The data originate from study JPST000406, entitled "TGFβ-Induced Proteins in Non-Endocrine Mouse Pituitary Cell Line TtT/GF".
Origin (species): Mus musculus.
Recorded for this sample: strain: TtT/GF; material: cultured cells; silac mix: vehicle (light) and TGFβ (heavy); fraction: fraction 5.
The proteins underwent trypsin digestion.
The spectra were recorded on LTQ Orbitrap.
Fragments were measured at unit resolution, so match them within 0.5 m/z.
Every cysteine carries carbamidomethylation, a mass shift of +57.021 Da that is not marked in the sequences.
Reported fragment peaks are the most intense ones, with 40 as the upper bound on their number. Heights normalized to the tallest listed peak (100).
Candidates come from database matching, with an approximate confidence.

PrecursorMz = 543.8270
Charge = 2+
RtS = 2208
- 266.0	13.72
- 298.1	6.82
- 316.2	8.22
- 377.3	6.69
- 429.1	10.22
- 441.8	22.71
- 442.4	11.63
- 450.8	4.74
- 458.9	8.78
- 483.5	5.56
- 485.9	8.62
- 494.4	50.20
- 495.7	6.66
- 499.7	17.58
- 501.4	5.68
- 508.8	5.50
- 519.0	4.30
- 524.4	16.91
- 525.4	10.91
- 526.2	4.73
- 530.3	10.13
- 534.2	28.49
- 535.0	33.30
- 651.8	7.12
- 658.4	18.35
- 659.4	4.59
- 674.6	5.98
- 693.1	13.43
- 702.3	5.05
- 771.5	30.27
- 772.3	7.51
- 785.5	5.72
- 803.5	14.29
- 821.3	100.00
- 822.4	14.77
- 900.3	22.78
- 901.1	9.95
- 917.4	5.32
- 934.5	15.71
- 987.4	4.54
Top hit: VSELK(+6.02)EELK(+6.02), 99%
PTMs: a heavy SILAC label on K5 and a heavy SILAC label on K9
Chemical formula: C35[13C]12H83N11O17
Calculated monoisotopic mass: 1085.6371 Da
Precursor mass error: +2.2 ppm
Explained intensity: 69%
From protein: Heterogeneous nuclear ribonucleoprotein U (Hnrnpu, Q8VEK3)
Position in protein: 13-21
Organism: Mus musculus
Measured neutral mass: 1085.639 Da
Marked peaks:
b7: 821.3
y8^2+: 494.4
precursor-H2O^2+: 535.0
y6: 771.5
y7: 900.3
y7-H2O^2+: 441.8
y5: 658.4
y4: 524.4
b8: 934.5
b7 iso1: 822.4
b7-H2O: 803.5
y2: 266.0
b4: 429.1
y7 iso1: 901.1
b3: 316.2
b3-H2O: 298.1
b8-NH3: 917.4
y7^2+: 450.8
y5 iso1: 659.4
y8: 987.4